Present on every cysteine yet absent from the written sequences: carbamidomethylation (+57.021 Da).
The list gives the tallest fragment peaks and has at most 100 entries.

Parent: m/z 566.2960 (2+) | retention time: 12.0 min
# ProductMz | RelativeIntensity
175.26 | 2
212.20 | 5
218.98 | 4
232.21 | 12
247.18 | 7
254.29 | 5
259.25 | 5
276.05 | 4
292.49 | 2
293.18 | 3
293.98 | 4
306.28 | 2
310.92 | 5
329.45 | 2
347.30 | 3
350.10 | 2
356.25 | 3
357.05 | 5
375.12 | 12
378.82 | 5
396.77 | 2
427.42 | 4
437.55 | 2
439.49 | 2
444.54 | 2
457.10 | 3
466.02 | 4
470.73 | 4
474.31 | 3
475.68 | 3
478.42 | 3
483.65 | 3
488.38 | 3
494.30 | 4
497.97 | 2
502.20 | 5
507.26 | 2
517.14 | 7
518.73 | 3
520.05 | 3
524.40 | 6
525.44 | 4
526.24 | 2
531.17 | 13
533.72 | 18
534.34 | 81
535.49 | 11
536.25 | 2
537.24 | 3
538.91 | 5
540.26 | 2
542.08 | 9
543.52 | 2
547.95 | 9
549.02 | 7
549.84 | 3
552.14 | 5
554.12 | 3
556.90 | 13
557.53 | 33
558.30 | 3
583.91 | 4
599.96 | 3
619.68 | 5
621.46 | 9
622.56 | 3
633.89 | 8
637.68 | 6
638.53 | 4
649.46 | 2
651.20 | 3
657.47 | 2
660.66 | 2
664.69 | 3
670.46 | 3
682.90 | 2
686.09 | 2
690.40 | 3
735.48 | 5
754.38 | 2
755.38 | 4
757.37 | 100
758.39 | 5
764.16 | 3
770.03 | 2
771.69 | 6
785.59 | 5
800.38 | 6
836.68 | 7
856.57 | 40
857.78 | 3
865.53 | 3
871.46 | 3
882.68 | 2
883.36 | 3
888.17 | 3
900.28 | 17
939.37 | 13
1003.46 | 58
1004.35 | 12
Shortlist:
#1 KM[Oxidation]VPEGIEGR (99%)
Molecular formula: C47H82N14O16S
Share of listed intensity explained: 43%
Bond coverage: 6 of 9
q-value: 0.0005
Interpreted peaks: 232.21 is y2; 276.05 is b2; 375.12 is b3; 474.31 is y4; 531.17 is y5; 557.53 is p-H2O^2; 754.38 is b7-NH3; 757.37 is y7; 758.39 is y7 M+1; 856.57 is y8; 883.36 is b8-NH3; 900.28 is b8; 939.37 is b9-H2O; 1003.46 is y9; 1004.35 is y9 M+1

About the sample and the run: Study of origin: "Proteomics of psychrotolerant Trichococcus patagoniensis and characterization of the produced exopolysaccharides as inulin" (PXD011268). The sample material stems from Trichococcus patagoniensis. Sample conditions: strain: DSM 18806T; material: cells; treatment: growth at 30 °C; extract: French press lysate, in-gel tryptic digest; fraction: gel slice b. enzyme=trypsin. Measured on LTQ Orbitrap (CID). Fragment m/z values are accurate only to about 0.5.